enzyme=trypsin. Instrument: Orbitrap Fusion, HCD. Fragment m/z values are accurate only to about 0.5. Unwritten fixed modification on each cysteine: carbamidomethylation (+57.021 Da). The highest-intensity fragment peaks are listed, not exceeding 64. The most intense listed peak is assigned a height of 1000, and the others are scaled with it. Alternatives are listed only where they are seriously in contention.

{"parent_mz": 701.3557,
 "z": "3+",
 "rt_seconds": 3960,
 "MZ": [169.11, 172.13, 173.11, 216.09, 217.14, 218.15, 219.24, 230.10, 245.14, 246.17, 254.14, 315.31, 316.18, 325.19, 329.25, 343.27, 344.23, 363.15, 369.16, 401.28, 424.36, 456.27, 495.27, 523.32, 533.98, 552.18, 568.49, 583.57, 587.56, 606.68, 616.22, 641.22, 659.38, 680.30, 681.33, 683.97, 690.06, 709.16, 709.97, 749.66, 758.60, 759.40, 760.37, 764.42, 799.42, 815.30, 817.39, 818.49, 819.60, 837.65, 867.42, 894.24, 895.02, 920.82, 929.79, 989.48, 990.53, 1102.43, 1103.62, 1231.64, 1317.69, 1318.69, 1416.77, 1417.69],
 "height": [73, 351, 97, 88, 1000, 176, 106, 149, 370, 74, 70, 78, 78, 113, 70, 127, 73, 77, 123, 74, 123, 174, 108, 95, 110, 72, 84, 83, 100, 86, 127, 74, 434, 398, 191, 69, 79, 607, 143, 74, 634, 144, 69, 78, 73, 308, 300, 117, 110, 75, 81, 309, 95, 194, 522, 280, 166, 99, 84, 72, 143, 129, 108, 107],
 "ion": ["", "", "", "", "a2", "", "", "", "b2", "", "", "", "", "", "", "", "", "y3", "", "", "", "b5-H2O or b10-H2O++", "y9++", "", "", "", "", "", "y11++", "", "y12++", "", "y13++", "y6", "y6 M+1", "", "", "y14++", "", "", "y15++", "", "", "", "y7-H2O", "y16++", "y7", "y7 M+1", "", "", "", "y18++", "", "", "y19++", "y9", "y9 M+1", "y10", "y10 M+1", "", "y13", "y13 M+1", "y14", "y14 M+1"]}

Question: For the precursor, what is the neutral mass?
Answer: 2101.045 Da = 3 × (m/z − 1.00728).

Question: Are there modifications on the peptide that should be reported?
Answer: No modifications to list.

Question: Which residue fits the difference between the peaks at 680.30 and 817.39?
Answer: Subtraction gives 137.09, which matches the residue mass of histidine (H) (137.06).

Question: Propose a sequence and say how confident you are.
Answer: MIAGTIVVSGALGDHPGYGMR
P(correct): 99%

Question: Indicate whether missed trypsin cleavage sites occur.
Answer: No, none.

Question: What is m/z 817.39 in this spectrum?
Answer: m/z: 817.39 | Ion: y7 | Description: the last 7 residues (HPGYGMR), charge 1+

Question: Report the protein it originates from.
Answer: Formylmethanofuran dehydrogenase subunit C (Mext_1824, A0ABF7PFK3), residues 177 to 197.